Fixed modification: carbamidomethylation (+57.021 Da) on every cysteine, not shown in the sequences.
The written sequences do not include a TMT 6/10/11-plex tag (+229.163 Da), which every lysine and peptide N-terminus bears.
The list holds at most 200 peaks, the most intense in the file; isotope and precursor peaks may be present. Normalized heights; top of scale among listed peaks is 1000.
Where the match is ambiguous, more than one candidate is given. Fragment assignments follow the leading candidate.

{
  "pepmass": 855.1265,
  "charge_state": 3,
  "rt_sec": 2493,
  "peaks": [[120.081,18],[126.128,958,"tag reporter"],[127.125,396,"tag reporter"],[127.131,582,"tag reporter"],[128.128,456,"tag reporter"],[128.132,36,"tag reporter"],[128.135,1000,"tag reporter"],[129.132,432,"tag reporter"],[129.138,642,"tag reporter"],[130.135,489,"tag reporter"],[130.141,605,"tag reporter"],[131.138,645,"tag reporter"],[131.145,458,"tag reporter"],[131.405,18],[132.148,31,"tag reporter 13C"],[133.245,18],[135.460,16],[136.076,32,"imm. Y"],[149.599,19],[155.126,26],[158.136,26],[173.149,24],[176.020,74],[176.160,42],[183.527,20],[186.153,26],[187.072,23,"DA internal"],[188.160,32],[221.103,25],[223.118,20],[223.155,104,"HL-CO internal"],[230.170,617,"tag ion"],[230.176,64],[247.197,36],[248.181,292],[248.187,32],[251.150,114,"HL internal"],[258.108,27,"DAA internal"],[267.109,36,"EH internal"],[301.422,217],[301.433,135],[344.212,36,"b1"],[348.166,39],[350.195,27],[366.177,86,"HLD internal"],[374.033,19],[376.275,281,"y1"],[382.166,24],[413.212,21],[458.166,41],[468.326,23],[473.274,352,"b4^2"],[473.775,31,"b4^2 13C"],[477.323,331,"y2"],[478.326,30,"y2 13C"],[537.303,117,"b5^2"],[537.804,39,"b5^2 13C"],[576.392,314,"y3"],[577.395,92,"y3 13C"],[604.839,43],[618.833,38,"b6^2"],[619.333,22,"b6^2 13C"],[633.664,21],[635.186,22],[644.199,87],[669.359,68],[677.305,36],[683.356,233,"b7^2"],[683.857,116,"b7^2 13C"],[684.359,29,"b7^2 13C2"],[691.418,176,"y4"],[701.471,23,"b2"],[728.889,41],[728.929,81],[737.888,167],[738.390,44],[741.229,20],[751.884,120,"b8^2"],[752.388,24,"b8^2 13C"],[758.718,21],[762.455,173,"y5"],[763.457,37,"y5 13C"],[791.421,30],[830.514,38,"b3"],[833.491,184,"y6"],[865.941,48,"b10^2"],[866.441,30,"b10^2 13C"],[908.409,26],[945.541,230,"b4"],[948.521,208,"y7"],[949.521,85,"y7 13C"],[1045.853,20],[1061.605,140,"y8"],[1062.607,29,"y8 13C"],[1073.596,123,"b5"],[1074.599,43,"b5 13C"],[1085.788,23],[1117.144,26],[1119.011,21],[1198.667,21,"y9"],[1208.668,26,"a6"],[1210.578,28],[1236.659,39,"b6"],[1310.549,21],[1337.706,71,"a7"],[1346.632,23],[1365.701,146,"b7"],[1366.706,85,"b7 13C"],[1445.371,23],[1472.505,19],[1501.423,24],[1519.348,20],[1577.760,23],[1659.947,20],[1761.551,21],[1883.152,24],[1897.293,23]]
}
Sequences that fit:
1) NKEDQYEHLDAADVTK	99%
Formula: C103[13C]12H182N25[15N]3O37; Calculated mass: 2562.3534 Da; Error: +1.7 ppm; Intensity explained: 83%; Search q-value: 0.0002; Protein match: Heat shock 70 kDa protein 4 (Hspa4, Q61316); Position in protein: 719-734; Measured neutral mass: 2562.358 Da; Order not fixed by the main ion series: none

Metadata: Species sampled: Mus musculus. Insoluble proteome of hippocampus from 12-month-old wild-type and N40K transgenic mice (splicing-related Alzheimer's disease model) was profiled to find protein changes in insoluble fractions. Samples were TMT-multiplexed and fractionated by basic pH reverse-phase chromatography before LC-MS/MS. The sample: run type: fraction series; material: hippocampus; time: 12 months of age; extract: RIPA-insoluble fraction (8 M urea, 2% SDS); tmt mix: wild type and N40K transgenic; fraction: 30. The digesting enzyme was trypsin. Peptides were fragmented with HCD and the spectra were recorded on Q Exactive HF.